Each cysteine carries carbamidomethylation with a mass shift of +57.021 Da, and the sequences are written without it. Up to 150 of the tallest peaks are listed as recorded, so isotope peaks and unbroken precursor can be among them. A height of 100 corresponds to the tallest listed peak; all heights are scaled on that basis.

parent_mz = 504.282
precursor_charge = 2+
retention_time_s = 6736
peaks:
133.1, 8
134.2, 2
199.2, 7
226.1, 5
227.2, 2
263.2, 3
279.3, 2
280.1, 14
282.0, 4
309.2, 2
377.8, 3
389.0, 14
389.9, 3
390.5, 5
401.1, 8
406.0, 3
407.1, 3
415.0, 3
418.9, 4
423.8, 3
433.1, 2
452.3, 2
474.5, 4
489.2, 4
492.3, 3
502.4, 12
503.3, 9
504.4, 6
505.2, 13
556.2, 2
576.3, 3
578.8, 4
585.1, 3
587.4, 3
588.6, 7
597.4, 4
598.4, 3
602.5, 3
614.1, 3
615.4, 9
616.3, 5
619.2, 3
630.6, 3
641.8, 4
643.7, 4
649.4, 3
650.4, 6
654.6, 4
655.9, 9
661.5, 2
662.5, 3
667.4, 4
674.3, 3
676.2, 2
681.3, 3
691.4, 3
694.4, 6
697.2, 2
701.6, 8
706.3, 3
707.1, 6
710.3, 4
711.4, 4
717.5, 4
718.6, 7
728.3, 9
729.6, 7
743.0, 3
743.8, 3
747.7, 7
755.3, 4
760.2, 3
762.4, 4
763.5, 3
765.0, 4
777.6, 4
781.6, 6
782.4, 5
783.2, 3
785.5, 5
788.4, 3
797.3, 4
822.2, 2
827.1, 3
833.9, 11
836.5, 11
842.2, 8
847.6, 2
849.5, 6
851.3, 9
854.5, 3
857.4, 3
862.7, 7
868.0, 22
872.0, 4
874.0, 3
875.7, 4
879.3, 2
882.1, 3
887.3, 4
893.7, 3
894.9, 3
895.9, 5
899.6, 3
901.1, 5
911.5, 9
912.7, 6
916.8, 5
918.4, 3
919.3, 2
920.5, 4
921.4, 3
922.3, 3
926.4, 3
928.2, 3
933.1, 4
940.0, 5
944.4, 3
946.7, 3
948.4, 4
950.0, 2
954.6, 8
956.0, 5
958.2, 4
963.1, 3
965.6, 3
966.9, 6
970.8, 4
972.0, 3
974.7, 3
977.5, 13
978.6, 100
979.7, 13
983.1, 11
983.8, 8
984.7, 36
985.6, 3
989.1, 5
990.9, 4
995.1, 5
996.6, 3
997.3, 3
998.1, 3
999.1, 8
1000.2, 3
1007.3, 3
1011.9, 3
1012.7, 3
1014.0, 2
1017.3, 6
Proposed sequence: ILPQYIFN, 45%
Explained peaks:
mz,ion
133.1,y_1+
199.2,a_2+
280.1,y_2+
452.3,b_4+
615.4,b_5+
728.3,b_6+

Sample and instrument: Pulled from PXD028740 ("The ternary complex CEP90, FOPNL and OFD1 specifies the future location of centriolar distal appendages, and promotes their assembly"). organism=Homo sapiens. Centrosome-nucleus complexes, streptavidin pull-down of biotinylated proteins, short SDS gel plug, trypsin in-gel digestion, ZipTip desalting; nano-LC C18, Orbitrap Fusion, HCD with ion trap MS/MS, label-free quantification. Sample conditions: strain: HEK293 Flp-In T-REx; material: centrosome-nucleus complexes; extract: streptavidin pull-down (BioID). Digested with trypsin. The fragmentation method was CID, and the measurements were made on Orbitrap Fusion. Fragments were measured at unit resolution, so match them within 0.5 m/z.